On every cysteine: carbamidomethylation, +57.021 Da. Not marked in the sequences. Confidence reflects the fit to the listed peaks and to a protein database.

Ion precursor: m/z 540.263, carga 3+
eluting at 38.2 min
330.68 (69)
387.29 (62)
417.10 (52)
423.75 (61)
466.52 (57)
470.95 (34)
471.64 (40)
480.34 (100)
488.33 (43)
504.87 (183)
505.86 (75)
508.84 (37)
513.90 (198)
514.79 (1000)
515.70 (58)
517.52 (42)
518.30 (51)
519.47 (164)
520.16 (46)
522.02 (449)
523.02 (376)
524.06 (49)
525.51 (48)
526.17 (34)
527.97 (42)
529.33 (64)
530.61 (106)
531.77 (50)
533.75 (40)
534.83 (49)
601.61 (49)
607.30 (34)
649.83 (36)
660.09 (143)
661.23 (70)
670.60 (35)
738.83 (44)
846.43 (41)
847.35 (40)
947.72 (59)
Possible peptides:
* AAMRETWLNENQR (0.98)
Modifications: none; Elemental formula: C67H107N23O22S; Backbone bonds with an ion: 4 of 12; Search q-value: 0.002; Residues the ladder does not order: M3-E5, T6-W7, L8-E10, N11-R13
Fragment annotation:
mz,ion
417.10,y3
387.29,y6++
530.61,y8++
738.83,y11++
423.75,b7++
601.61,b10++
480.34,y7++ or b8++
522.02,y8-H2O++ or y8-NH3++
660.09,y5 or b6

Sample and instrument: Proteolysis was carried out with trypsin. MS2 fragmentation method: CID. Fragments were measured at unit resolution, so match them within 0.5 m/z.